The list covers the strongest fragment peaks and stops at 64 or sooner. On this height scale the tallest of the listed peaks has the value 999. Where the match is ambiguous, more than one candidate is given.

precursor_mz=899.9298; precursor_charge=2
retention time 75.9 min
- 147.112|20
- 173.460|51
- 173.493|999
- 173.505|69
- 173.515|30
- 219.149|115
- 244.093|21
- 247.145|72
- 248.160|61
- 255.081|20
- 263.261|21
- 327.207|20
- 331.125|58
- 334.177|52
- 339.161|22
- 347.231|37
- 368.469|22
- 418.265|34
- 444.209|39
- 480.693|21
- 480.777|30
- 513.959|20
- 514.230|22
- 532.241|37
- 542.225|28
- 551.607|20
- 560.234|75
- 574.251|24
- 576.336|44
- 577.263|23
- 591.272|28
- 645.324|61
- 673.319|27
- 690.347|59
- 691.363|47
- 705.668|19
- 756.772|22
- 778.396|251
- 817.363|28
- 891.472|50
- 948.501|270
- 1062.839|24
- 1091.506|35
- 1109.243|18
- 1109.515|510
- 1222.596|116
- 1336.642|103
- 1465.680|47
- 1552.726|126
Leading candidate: VFSENLC(cm)GLSDSAAVTK
P(correct): 99%
Next best: -
PTMs: carboxymethylation on C7; Theoretical neutral mass: 1797.8455 Da; Precursor mass error: -0.2 ppm; Bond coverage: 14 of 16
What each peak is: 147.112 = y_1 | 219.149 = a_2 | 244.093 = int. EN | 247.145 = b_2 | 248.160 = y_2 | 331.125 = int. SEN | 334.177 = b_3 | 347.231 = y_3 | 418.265 = y_4 | 444.209 = int. SENL | 560.234 = b_5-NH3 | 576.336 = y_6 | 577.263 = b_5 | 673.319 = b_6-NH3 | 690.347 = b_6 | 691.363 = y_7 | 778.396 = y_8 | 891.472 = y_9 | 948.501 = y_10 | 1091.506 = y_11-H2O | 1109.515 = y_11 | 1222.596 = y_12 | 1336.642 = y_13 | 1465.680 = y_14 | 1552.726 = y_15

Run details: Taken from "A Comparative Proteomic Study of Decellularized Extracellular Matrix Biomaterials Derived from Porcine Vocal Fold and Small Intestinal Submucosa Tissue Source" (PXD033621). The sample material stems from Sus scrofa. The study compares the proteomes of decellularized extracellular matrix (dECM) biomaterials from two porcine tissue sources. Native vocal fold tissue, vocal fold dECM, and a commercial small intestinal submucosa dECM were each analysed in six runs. Recorded for this sample: material: vocal fold; treatment: native (not decellularized). Cleavage enzyme: trypsin. MS instrument: Orbitrap Fusion.